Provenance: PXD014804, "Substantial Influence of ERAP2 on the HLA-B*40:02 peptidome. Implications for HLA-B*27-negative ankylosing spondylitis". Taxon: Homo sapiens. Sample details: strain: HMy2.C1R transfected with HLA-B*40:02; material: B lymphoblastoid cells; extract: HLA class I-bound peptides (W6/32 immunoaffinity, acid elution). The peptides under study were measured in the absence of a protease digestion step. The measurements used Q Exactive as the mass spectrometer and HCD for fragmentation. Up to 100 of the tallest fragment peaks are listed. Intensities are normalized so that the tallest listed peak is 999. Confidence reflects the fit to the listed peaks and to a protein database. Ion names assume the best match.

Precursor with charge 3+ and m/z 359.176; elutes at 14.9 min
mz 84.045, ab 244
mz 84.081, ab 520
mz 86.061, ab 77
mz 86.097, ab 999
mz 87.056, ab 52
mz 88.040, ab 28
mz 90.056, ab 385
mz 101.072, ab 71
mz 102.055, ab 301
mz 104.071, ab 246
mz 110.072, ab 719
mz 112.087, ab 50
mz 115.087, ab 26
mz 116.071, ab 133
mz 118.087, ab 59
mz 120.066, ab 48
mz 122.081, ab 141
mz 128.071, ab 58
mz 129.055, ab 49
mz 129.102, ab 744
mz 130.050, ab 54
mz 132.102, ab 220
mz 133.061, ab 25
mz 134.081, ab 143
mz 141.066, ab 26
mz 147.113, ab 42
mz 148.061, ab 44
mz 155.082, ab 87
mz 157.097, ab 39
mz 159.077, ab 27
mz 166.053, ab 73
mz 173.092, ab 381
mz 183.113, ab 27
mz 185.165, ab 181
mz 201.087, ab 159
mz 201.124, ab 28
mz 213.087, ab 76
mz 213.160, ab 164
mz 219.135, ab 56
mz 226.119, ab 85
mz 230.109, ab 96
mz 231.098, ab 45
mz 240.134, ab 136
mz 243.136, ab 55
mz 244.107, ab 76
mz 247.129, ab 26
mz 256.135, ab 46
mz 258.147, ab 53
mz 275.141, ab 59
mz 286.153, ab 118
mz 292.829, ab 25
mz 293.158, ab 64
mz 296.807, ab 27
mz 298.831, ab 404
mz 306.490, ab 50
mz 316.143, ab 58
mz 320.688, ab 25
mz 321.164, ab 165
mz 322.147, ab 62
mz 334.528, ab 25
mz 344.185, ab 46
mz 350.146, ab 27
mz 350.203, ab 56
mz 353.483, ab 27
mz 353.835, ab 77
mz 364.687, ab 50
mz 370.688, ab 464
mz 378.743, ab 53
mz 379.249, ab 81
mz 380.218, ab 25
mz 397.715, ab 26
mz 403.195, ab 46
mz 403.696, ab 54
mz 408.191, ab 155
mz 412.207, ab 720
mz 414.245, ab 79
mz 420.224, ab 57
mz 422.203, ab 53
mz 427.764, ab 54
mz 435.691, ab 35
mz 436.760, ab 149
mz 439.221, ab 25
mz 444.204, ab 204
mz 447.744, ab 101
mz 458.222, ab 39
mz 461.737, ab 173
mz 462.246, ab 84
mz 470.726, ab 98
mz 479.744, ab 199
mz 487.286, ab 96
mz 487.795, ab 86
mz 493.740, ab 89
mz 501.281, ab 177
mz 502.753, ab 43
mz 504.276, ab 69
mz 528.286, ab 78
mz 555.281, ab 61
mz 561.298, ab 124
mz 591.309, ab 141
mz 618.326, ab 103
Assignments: 84.08 -> Imm-K-NH3, 370.69 -> b6^2, 90.06 -> y1, 102.06 -> Imm-E, 84.05 -> Imm-E-H2O, 444.20 -> b7^2, 286.15 -> b2, 493.74 -> b8^2, 414.25 -> b3, 528.29 -> b4, 87.06 -> Imm-N, 112.09 -> Imm-R-NH3, 256.14 -> b4-NH3^2, 435.69 -> b7-NH3^2, 88.04 -> Imm-D
Best candidate: REKNPDM[Oxidation]VA
Certainty: good, 90%
Modified residues: oxidation on M7
Elemental formula: C43H74N14O16S
Explained intensity: 21%
Backbone bonds with an ion: 6 of 8
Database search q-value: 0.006
Protein match: Eukaryotic translation initiation factor 2 subunit 2 (EIF2S2, P20042)
Protein positions: 188-196
Order taken from the database: R1-E2, P5-D6
Probable co-eluting peptide: AEKEPINKM[Oxidation], 3+, precursor 359.19. Ions: 166.05 -> y1, 201.09 -> b2, 408.19 -> y3, 458.22 -> b4, 555.28 -> b5, 618.33 -> y5